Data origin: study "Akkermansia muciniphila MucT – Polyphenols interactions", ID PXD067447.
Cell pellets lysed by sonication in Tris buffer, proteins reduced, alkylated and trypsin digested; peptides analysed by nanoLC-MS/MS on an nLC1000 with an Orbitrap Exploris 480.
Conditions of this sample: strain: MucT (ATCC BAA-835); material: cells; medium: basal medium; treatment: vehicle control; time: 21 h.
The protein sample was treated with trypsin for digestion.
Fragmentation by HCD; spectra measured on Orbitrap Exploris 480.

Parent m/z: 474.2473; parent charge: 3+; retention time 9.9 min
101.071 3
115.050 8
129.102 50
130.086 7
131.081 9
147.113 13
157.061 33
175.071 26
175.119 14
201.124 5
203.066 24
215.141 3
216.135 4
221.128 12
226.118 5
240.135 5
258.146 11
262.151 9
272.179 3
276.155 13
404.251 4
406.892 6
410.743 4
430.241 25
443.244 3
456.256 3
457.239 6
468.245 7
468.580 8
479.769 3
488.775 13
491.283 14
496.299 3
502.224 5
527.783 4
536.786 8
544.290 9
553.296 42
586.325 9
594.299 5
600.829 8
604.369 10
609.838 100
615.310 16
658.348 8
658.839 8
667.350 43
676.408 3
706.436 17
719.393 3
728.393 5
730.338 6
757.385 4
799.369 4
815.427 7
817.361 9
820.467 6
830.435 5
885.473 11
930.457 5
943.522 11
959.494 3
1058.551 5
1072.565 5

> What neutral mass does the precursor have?
1419.720 Da, i.e. (m/z − 1.00728) × 3.

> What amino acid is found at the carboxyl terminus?
Residue: lysine (K).

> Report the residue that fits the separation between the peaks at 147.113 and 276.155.
Delta = 129.042; match: glutamate (E) (residue mass 129.043).

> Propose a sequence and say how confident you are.
SDLERTDLSKEK
Posterior probability: 99%
Could also be: none

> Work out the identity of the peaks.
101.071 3 ?
115.050 8 ?
129.102 50 y1-H2O
130.086 7 y1-NH3
131.081 9 ?
147.113 13 y1
157.061 33 ?
175.071 26 a2
175.119 14 ?
201.124 5 internal LS
203.066 24 b2
215.141 3 ?
216.135 4 internal SK
221.128 12 ?
226.118 5 ?
240.135 5 ?
258.146 11 y2-H2O
262.151 9 ?
272.179 3 ?
276.155 13 y2
404.251 4 y3
406.892 6 y10^3+
410.743 4 ?
430.241 25 ?
443.244 3 ?
456.256 3 ?
457.239 6 ?
468.245 7 prec-H2O^3+
468.580 8 prec-H2O^3+ isotope
479.769 3 y8-H2O^2+
488.775 13 y8^2+
491.283 14 y4
496.299 3 ?
502.224 5 internal ERTD
527.783 4 ?
536.786 8 ?
544.290 9 y9-H2O^2+
553.296 42 y9^2+
586.325 9 ?
594.299 5 ?
600.829 8 y10-H2O^2+
604.369 10 y5
609.838 100 y10^2+
615.310 16 ?
658.348 8 y11-H2O^2+
658.839 8 y11-NH3^2+
667.350 43 y11^2+
676.408 3 ?
706.436 17 ?
719.393 3 y6
728.393 5 ?
730.338 6 ?
757.385 4 ?
799.369 4 ?
815.427 7 ?
817.361 9 b7
820.467 6 ?
830.435 5 ?
885.473 11 ?
930.457 5 b8
943.522 11 ?
959.494 3 ?
1058.551 5 ?
1072.565 5 ?